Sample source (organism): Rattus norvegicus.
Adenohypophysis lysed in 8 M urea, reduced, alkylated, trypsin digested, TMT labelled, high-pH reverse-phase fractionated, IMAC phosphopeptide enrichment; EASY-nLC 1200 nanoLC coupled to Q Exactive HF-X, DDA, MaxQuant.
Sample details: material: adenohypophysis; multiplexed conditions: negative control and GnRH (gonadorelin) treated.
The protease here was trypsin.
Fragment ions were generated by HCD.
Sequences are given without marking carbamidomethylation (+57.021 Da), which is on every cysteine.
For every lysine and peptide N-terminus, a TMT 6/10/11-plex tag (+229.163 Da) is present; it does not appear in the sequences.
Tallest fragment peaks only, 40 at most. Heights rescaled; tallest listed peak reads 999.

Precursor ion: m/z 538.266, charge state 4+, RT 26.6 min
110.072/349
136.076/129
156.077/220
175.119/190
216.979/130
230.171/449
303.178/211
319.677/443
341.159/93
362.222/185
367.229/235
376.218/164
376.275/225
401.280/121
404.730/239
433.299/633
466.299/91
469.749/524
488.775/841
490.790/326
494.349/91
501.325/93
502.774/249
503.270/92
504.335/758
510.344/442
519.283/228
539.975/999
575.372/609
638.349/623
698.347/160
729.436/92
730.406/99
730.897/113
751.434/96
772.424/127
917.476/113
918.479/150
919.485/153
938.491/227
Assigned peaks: y1 +H (156.08); y3 +GQ (341.16); b3 +TAV (501.33); b5 +ID (729.44); b10^2 (698.35); imm. H (110.07); imm. Y (136.08); tag ion (230.17)
Peptide matches:
  TAVIDHHNYDVSDLGQH, low, 40%
Observed mass: 2149.035 Da